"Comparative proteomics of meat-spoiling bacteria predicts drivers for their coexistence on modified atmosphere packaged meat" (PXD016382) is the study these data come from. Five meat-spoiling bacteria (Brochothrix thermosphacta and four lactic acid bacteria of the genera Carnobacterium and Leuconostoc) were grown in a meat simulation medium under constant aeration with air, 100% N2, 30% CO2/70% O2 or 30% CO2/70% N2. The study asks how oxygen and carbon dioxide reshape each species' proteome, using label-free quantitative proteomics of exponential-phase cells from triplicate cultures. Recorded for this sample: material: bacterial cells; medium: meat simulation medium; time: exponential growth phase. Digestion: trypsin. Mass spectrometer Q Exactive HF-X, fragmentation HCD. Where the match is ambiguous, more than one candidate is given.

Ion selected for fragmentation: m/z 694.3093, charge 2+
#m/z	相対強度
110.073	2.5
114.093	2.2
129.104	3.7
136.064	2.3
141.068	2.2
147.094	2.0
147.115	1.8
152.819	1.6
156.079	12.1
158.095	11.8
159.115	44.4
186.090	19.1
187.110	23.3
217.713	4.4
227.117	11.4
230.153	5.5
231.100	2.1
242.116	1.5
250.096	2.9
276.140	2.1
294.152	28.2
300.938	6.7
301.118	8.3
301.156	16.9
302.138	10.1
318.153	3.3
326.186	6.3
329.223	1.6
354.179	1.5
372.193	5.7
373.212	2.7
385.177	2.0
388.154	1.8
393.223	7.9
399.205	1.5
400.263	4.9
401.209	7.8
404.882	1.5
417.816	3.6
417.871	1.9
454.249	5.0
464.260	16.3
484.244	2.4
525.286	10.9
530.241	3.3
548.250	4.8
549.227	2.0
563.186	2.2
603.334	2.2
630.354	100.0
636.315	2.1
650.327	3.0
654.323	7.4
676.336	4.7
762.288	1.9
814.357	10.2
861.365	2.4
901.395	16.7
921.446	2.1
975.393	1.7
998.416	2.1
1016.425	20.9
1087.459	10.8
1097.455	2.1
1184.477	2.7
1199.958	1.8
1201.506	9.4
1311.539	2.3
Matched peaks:
m/z 156.08: y1
m/z 227.12: y2
m/z 326.19: y3
m/z 454.25: y4
m/z 525.29: y5
m/z 654.32: y6
m/z 814.36: y7
m/z 901.40: y8
m/z 1016.43: y9
m/z 1087.46: y10
m/z 1201.51: y11
m/z 187.11: b2
m/z 301.16: b3
m/z 372.19: b4
m/z 636.32: y6-H2O
m/z 998.42: y9-H2O
m/z 1184.48: y11-NH3
m/z 354.18: b4-H2O
m/z 159.12: a2
m/z 158.10: internal-NA-CO
m/z 186.09: internal-NA
m/z 301.12: internal-NAD
m/z 388.15: internal-NADS
m/z 110.07: Imm-H
Putative peptide: SVNADSC[Carbamidomethyl]EAQVAH
Conf.: almost certain
Lower-ranked matches: none close
Modifications: carbamidomethylation on C7
Precursor error: +14.9 ppm
Share of listed intensity explained: 49%
Backbone bonds with an ion: 11 of 12
Protein match: M20/M25/M40 family metallo-hydrolase (RAK27_06580, A0AAW9K1W3)
Protein positions: 252-264
Observed mass: 1386.604 Da
Termini: one end was not made by the enzyme
Residues whose order the peaks leave open: S1-V2